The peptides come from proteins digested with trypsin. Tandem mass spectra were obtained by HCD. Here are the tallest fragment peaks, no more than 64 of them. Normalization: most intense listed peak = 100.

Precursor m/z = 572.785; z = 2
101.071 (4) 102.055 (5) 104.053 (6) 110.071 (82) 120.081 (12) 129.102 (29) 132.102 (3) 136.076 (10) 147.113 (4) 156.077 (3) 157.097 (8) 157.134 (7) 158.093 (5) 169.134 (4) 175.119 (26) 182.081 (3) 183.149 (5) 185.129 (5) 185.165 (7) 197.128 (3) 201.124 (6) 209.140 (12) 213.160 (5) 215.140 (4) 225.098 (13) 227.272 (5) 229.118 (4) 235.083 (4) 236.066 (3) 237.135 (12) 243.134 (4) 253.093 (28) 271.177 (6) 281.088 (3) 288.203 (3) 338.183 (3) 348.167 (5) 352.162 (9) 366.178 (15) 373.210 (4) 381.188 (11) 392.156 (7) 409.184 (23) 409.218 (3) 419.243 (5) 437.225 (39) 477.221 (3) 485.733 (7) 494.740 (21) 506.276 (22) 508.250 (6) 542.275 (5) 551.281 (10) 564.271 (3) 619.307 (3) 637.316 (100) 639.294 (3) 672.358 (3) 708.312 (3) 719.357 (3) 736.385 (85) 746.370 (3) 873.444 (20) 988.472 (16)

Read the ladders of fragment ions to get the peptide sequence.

Precursor m/z 572.785 at 2+ works out to 1143.555 Da neutral mass.

y series, reading in from the C-terminus, initial value water plus a proton (19.018):
y1 175.119: +156.101 = R
y2 288.203: +113.084 = L/I
y3 419.243: +131.040 = M
y4 506.276: +87.033 = S
y5 637.316: +131.040 = M
y6 736.385: +99.069 = V
y7 873.444: +137.059 = H
y8 988.472: +115.028 = D
Difference between MH+ and the last y ion: 156.09 = possibly R, or G + V

b ladder, starting at 1.007 for a proton, read from the N-terminus:
b? 157.097: +156.090 = possibly R, or G + V
b? 409.184: +252.087 = possibly D + H
b? 508.250: +99.066 = V
b? 639.294: +131.044 = M

Sequence with mass gaps: [156.090]DHVMSMLR. L stands for leucine or isoleucine, which have the same mass.

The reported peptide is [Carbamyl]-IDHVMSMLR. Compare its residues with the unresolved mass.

[Carbamyl]-I weighs 156.090, for the gap of 156.090.
Its calculated mass is 1143.553 Da, and the precursor gives 1143.555.

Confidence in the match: 0.90
Peak assignments:
ion	m/z
y1 +R	175.119
y2 +L	288.203
y3 +M	419.243
y4 +S	506.276
y5 +M	637.316
y6 +V	736.385
y7 +H	873.444
y7^2+	437.225
y8 +D	988.472
y8^2+	494.740
b1 +[Carbamyl]-I	157.097
b3 +DH	409.184
b4 +V	508.250
b5 +M	639.294
b8^2+ +SML	485.733
y1-NH3	158.093
y2-NH3	271.177
y5-H2O	619.307
y6-NH3	719.357
b6-H2O	708.312
a1	129.102
a3	381.188
precursor-NH3^2+	564.271
internal HV-CO	209.140
internal DH-CO	225.098
internal HV	237.135
internal DH	253.093
internal DHV	352.162
imm M	104.053
imm H	110.071